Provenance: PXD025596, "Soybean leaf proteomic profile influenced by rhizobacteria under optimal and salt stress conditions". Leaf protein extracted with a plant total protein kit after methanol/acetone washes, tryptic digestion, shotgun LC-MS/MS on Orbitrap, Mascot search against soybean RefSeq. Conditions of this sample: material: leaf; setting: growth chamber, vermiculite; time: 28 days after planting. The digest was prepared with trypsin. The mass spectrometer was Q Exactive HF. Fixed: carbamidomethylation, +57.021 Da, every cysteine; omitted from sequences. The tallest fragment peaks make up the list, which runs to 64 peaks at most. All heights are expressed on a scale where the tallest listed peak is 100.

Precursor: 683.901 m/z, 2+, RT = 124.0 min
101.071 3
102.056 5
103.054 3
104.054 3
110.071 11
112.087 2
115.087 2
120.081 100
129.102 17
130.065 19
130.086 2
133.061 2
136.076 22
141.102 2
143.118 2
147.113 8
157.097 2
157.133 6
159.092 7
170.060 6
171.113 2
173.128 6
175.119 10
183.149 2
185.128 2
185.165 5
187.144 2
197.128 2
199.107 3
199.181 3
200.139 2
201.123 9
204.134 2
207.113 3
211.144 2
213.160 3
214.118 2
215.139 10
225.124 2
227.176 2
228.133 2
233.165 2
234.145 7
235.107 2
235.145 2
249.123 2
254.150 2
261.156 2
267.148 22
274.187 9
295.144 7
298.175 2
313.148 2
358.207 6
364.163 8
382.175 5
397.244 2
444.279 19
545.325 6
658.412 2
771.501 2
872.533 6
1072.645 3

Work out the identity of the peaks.
120.08 immonium F
129.10 y1-H2O
130.09 y1-NH3
147.11 y1
171.11 int(TP-CO)
173.13 int(SI-CO)
183.15 int(PL-CO)
187.14 int(IT-CO)
197.13 int(IT-H2O)
199.11 int(TP)
199.18 int(LL-CO)
201.12 int(SI)
207.11 int(FS-CO)
211.14 int(PL)
215.14 int(IT)
227.18 int(LL)
234.15 y2
235.11 int(FS)
267.15 a2
295.14 b2
298.18 int(PLS)
364.16 b3-H2O
382.18 b3
444.28 y4
545.33 y5
658.41 y6
771.50 y7
872.53 y8
1072.65 y10

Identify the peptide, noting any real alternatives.
FFSITLLTPLSK
ID confidence: 99%

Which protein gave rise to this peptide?
Dolichyl-diphosphooligosaccharide--protein glycosyltransferase subunit 1 (LOC100814638, I1LD03), residues 116 to 127 (not unique: other genes encoding it, 1).

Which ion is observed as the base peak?
For m/z 120.081, the assignment is immonium F: the immonium ion of phenylalanine.